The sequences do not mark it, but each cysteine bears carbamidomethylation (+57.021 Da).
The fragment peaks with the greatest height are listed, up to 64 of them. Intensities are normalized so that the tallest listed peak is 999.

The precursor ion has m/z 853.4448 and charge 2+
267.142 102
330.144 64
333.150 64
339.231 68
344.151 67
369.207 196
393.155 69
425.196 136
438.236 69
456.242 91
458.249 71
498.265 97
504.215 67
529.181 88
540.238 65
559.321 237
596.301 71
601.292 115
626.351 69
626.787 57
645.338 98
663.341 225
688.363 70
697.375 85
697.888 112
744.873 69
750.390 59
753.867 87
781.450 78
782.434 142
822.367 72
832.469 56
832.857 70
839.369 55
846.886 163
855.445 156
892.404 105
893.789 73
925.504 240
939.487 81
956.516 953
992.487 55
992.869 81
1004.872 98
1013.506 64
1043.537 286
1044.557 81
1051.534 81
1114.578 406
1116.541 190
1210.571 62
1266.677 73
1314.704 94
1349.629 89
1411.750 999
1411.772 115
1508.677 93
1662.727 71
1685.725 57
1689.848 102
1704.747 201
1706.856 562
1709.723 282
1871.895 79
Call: FFPSLASPTAQPLSSR, 0.90
Modifications: none
Chemical formula: C78H120N20O23
Calculated monoisotopic mass: 1704.8835 Da
Precursor error: -5.0 ppm
Intensity explained: 40%
Bond coverage: 6 of 15
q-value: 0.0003
Precursor neutral mass: 1704.875 Da
Fragment annotation:
* 456.242 = internal-PSLAS
* 559.321 = y5
* 645.338 = b6-H2O
* 663.341 = b6
* 697.375 = y14-H2O 2+
* 750.390 = b7
* 939.487 = y9-NH3
* 956.516 = y9
* 1043.537 = y10
* 1114.578 = y11
* 1314.704 = y13
* 1411.750 = y14

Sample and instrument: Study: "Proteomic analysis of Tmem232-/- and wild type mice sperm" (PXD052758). This one is from Mus musculus. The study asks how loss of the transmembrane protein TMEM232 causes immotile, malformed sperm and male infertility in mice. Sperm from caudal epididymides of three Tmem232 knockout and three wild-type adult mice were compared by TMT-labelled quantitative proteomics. Recorded for this sample: material: sperm from caudal epididymis; time: 8 weeks old; multiplexed genotypes: Tmem232 knockout and wild type. The digestion used trypsin. MS/MS acquired on timsTOF Pro. Fragments with a clear isotope pattern were recalculated as singly charged ions.